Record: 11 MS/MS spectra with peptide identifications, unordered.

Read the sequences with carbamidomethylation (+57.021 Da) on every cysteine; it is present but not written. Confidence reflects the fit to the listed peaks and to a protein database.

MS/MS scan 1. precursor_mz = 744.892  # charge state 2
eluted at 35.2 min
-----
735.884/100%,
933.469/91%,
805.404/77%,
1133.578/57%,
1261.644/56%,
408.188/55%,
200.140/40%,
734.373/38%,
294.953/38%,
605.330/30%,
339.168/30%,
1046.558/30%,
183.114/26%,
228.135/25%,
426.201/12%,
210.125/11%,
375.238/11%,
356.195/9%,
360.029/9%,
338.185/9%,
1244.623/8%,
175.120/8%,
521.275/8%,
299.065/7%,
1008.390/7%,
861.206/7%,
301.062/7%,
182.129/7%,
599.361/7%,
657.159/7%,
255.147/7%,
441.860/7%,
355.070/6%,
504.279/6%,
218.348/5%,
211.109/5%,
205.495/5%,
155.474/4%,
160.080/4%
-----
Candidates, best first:
- QVQSLQAETESLR, very strong, 99%
Assignments: 175.120 y1; 200.140 a2; 210.125 b2-H2O; 211.109 b2-NH3; 228.135 b2; 338.185 b3-H2O; 339.168 b3-NH3; 356.195 b3; 375.238 y3; 426.201 b4-NH3; 504.279 y4; 605.330 y5; 734.373 y6; 735.884 precursor-H2O 2+; 805.404 y7; 933.469 y8; 1046.558 y9; 1133.578 y10; 1244.623 y11-NH3; 1261.644 y11

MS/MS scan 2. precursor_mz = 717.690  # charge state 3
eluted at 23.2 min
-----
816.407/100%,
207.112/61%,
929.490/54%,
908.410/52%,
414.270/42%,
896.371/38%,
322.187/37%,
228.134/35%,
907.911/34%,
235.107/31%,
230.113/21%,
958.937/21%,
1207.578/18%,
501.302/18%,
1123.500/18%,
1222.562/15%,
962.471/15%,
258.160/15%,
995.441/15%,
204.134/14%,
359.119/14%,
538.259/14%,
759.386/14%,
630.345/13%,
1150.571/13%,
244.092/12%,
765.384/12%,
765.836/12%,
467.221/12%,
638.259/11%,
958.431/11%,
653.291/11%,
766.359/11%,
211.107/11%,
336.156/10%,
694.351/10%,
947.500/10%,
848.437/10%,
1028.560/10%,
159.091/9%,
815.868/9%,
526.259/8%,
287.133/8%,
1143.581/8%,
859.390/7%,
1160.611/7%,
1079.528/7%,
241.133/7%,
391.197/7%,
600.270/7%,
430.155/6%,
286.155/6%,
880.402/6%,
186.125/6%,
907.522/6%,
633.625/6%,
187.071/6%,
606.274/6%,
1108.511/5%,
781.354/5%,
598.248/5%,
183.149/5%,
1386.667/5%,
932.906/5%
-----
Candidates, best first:
- VQPSGGPAADQDVLGEESPLGK, very strong, 99%
Assignments: 186.125 y2-H2O; 204.134 y2; 211.107 b2-NH3; 228.134 b2; 359.119 DQD internal; 414.270 y4; 430.155 ADQD internal; 467.221 PSGGPA internal; 501.302 y5; 526.259 b6; 598.248 PAADQD internal; 630.345 y6; 694.351 b8; 759.386 y7; 765.384 b9; 816.407 y8; 929.490 y9; 962.471 y20 2+; 1028.560 y10; 1123.500 b12; 1143.581 y11; 1222.562 b13; 1386.667 y13

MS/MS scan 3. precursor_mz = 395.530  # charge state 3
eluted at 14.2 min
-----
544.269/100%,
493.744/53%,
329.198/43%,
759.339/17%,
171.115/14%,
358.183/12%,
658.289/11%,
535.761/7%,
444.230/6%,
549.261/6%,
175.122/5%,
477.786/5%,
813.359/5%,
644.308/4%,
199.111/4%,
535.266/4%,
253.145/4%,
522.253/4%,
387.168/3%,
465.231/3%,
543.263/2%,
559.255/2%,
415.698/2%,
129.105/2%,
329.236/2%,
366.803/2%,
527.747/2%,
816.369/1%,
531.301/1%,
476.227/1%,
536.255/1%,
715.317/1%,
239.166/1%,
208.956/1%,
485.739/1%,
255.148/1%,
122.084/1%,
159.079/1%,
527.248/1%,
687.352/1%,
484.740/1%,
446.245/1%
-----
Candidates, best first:
- PTGVDRDDGPR, very strong, 99%
Assignments: 159.079 TG internal; 171.115 a2; 175.122 y1; 199.111 b2; 255.148 y2-NH3; 329.198 y3; 358.183 y6 2+; 387.168 DRD internal; 415.698 y7 2+; 444.230 y4; 465.231 y8 2+; 484.740 y9-H2O 2+; 493.744 y9 2+; 535.266 y10-H2O 2+; 544.269 y10 2+; 559.255 y5; 813.359 y7-NH3

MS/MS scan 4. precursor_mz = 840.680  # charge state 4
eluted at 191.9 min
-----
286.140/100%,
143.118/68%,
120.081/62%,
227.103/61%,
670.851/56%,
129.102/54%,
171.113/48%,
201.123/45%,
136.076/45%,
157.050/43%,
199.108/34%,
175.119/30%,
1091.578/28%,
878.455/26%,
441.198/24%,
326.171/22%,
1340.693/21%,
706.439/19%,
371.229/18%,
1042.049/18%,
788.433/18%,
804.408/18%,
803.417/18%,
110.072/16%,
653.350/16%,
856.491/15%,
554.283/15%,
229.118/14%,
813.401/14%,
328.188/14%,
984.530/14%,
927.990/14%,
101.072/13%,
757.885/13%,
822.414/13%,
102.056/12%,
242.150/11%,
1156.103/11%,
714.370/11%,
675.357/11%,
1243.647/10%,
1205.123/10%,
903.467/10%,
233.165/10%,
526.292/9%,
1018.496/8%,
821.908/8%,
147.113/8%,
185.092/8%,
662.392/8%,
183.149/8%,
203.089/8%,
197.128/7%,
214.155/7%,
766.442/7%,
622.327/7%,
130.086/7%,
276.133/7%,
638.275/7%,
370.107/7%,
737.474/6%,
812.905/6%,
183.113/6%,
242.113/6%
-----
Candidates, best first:
- (ac)-NVAARGLDIPEVDLVIQSSPPQDVESYIHR, strong, 90%
Assignments: 101.072 immonium Q; 102.056 immonium E; 110.072 immonium H; 136.076 immonium Y; 175.119 y1; 670.851 y11 2+; 675.357 y5; 714.370 y12 2+; 757.885 y13 2+; 803.417 y21 3+; 804.408 y6; 812.905 y14-H2O 2+; 813.401 y14-NH3 2+; 821.908 y14 2+; 822.414 b8-NH3; 878.455 y15 2+; 903.467 y7; 927.990 y16 2+; 984.530 y17 2+; 1018.496 y8; 1042.049 y18 2+; 1091.578 y19 2+; 1156.103 y20 2+; 1340.693 y11

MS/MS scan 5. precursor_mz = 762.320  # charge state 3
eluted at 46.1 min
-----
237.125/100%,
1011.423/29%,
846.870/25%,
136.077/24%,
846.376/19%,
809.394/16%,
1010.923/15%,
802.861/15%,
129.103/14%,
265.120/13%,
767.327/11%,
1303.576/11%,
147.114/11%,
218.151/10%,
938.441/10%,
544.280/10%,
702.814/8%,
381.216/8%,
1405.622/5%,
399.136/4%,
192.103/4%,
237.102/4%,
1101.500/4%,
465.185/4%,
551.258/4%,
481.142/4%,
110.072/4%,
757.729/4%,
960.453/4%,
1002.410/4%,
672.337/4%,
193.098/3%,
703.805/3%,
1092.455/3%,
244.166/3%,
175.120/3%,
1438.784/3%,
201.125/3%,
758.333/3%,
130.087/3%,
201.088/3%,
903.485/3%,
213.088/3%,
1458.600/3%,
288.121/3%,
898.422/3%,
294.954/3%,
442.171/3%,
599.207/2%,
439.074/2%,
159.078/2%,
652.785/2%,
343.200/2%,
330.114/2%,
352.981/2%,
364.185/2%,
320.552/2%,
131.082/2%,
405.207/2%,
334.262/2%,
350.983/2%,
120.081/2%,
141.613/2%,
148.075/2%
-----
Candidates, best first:
- (ac)-YCDLSAETSDYEHQYYAK, very strong, 99%
Assignments: 110.072 immonium H; 129.103 y1-H2O; 130.087 y1-NH3; 136.077 immonium Y; 147.114 y1; 201.125 y2-NH3; 218.151 y2; 288.121 SAE internal; 364.185 y3-NH3; 381.216 y3; 405.207 y6 2+; 481.142 b3; 544.280 y4; 551.258 y8 2+; 672.337 y5; 702.814 y11 2+; 758.333 y12-H2O 2+; 767.327 y12 2+; 802.861 y13 2+; 809.394 y6; 846.376 y14 2+; 846.870 y14 2+ 13C; 938.441 y7; 1101.500 y8; 1303.576 y10

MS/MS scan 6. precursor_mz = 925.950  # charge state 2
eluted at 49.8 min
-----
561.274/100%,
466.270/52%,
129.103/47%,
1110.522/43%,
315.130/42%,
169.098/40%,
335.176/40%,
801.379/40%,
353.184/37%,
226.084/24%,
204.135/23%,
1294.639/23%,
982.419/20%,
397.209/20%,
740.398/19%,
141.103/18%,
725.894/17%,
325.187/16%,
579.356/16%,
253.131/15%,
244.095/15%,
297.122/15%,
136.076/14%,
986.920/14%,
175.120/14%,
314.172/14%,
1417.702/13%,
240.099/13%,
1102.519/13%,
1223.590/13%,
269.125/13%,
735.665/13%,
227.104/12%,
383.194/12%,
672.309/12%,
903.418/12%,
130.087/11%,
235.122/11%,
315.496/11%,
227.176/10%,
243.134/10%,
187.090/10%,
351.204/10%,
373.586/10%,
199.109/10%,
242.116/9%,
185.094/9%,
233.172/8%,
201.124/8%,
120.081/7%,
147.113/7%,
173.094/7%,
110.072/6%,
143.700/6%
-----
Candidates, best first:
- ENAIEALKEYEPEMGK, very strong, 99%
Assignments: 129.103 y1-H2O; 130.087 y1-NH3; 136.076 immonium Y; 147.113 y1; 204.135 y2; 226.084 b2-H2O; 244.095 b2; 297.122 b3-H2O; 314.172 AIE internal; 315.130 b3; 335.176 y3; 561.274 y5; 672.309 y6-H2O; 982.419 y8; 1110.522 y9; 1223.590 y10; 1294.639 y11

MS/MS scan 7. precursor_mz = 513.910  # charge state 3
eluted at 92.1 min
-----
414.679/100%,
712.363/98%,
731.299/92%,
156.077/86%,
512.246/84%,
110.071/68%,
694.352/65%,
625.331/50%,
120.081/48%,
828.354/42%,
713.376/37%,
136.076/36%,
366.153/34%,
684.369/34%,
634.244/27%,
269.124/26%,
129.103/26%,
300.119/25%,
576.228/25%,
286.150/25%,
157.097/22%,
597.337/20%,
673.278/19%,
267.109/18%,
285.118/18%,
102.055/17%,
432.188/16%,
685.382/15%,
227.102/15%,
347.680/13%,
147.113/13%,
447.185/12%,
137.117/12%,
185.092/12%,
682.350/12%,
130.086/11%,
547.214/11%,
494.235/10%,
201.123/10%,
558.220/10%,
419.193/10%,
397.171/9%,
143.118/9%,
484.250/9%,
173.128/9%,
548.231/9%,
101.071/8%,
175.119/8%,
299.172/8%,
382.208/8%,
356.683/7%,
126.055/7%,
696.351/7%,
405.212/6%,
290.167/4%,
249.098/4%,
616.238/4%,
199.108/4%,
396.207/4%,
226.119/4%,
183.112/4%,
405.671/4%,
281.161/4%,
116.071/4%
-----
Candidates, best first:
- ERPEISPPSDFEH, very strong, 99%
Assignments: 102.055 a1; 110.071 immonium H; 120.081 immonium F; 156.077 y1; 157.097 SP-CO internal; 173.128 IS-CO internal; 183.112 IS-H2O internal; 185.092 SP internal; 199.108 PE-CO internal; 201.123 IS internal; 227.102 PE internal; 267.109 y2-H2O; 269.124 b2-NH3; 285.118 y2; 286.150 b2; 300.119 PSD internal; 347.680 b6-H2O 2+; 356.683 b6 2+; 366.153 y6 2+; 396.207 b7-H2O 2+; 397.171 PPSD internal; 405.212 b7 2+; 405.671 y7-H2O 2+; 414.679 y7 2+; 432.188 y3; 447.185 PSDF internal; 484.250 a4; 494.235 b4-H2O; 512.246 b4; 547.214 y4; 576.228 PSDFE internal; 597.337 a5; 616.238 y5-H2O; 625.331 b5; 634.244 y5; 673.278 PPSDFE internal; 684.369 a6; 694.352 b6-H2O; 712.363 b6; 731.299 y6; 828.354 y7

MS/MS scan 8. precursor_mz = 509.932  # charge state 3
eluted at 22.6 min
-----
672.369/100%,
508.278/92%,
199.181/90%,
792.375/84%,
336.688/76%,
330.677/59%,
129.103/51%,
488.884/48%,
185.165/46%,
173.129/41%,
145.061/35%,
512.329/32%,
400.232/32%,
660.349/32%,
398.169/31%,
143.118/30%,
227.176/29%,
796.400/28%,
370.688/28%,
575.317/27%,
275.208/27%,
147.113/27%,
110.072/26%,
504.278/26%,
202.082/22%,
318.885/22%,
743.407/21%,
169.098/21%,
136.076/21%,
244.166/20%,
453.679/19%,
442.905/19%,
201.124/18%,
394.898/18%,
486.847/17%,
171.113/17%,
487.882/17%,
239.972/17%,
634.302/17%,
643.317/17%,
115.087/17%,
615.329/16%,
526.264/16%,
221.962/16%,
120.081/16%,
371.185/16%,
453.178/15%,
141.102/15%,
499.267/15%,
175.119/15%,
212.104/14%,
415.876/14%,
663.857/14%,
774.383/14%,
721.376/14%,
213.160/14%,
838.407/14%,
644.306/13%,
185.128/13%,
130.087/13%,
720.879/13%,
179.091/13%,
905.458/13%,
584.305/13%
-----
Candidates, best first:
- SGGPGGLTSAAPAGGDKK, very strong, 99%
Assignments: 129.103 y1-H2O; 130.087 y1-NH3; 145.061 b2; 147.113 y1; 202.082 b3; 212.104 GGP internal; 275.208 y2; 336.688 y7 2+; 398.169 PAGGD internal; 442.905 y15 3+; 504.278 y5; 526.264 b7; 575.317 y6; 615.329 y14 2+; 663.857 y15 2+; 672.369 y7; 720.879 y17 2+; 721.376 y17 2+ 13C; 743.407 y8; 838.407 b11-H2O

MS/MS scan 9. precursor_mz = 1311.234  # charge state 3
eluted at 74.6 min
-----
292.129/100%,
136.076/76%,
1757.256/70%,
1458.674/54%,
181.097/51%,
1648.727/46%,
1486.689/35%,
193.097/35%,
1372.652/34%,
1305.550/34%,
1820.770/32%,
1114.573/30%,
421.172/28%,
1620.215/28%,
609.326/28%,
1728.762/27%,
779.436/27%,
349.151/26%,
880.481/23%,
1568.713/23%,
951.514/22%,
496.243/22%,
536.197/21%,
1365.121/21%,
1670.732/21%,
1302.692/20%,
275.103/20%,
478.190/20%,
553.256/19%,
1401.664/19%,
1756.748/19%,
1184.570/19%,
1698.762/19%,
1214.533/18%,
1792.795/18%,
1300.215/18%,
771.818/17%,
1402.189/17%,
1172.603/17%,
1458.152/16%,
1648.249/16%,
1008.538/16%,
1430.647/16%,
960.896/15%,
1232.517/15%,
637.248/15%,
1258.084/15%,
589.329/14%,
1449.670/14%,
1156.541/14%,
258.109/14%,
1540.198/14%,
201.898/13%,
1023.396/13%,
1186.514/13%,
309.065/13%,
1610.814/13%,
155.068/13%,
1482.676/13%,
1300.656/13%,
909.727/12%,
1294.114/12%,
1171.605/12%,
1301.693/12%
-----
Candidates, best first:
- YQEDTCYGDAGSAFAVHDLEEDTWYAAGILSFDKS, strong, 90%
Assignments: 136.076 immonium Y; 275.103 b2-NH3; 292.129 b2; 421.172 b3; 496.243 y4; 536.197 b4; 637.248 b5; 1008.538 y10; 1171.605 y11; 1172.603 y11 13C; 1305.550 precursor-NH3 3+; 1365.121 y25 2+; 1449.670 y27-NH3 2+; 1458.152 y27 2+; 1486.689 y28 2+; 1648.249 y30 2+; 1698.762 y31 2+; 1820.770 y33 2+

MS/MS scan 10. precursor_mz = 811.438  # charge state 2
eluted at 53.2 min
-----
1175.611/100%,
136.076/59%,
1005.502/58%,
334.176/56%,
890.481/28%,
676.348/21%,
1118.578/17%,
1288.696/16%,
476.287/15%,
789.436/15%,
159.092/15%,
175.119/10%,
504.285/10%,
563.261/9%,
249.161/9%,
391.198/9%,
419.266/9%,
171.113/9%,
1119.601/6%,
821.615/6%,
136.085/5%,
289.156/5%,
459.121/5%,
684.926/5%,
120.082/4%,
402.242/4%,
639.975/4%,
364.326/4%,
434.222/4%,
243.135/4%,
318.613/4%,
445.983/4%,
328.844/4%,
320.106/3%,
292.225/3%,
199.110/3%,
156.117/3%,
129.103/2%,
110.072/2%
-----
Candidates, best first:
- LGYIGIDTIIEQMR, very strong, 99%
Assignments: 136.076 immonium Y; 171.113 b2; 175.119 y1; 243.135 IE internal; 334.176 b3; 391.198 GYIG internal; 434.222 y3; 476.287 a5; 504.285 b5; 563.261 y4; 676.348 y5; 789.436 y6; 890.481 y7; 1005.502 y8; 1118.578 y9; 1175.611 y10; 1288.696 y11

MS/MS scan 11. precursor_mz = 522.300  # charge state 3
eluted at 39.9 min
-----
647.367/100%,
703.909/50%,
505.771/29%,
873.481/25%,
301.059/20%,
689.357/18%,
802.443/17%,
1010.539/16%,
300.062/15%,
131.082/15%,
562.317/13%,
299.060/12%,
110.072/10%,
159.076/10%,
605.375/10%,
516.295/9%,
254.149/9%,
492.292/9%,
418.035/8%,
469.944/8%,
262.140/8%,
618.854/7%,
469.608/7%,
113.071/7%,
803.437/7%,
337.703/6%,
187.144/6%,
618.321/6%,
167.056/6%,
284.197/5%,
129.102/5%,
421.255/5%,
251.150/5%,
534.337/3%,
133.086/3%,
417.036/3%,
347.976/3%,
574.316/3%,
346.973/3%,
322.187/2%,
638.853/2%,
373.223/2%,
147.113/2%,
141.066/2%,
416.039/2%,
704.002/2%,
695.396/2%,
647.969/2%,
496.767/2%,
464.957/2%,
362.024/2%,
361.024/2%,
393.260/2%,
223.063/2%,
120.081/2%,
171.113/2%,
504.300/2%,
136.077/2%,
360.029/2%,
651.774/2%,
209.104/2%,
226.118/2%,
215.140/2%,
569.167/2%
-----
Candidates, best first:
- GTIGLIHAIANNKDK, very strong, 99%
Assignments: 110.072 immonium H; 129.102 y1-H2O; 131.082 a2; 141.066 b2-H2O; 147.113 y1; 159.076 b2; 171.113 IG internal; 187.144 TI-CO internal; 209.104 HA internal; 215.140 TI internal; 251.150 IH internal; 254.149 b3-H2O; 262.140 y2; 284.197 IGL internal; 322.187 IHA internal; 337.703 b7-H2O 2+; 373.223 b8-H2O 2+; 421.255 GLIH internal; 469.608 y13 3+; 469.944 y13 3+ 13C; 496.767 y9-H2O 2+; 505.771 y9 2+; 516.295 precursor-H2O 3+; 562.317 y10 2+; 618.321 y5; 618.854 y11 2+; 638.853 y12-NH3 2+; 647.367 y12 2+; 689.357 y6; 695.396 y13-NH3 2+; 703.909 y13 2+; 802.443 y7; 873.481 y8; 1010.539 y9

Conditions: The sample material stems from Homo sapiens. Peptides were fragmented with HCD.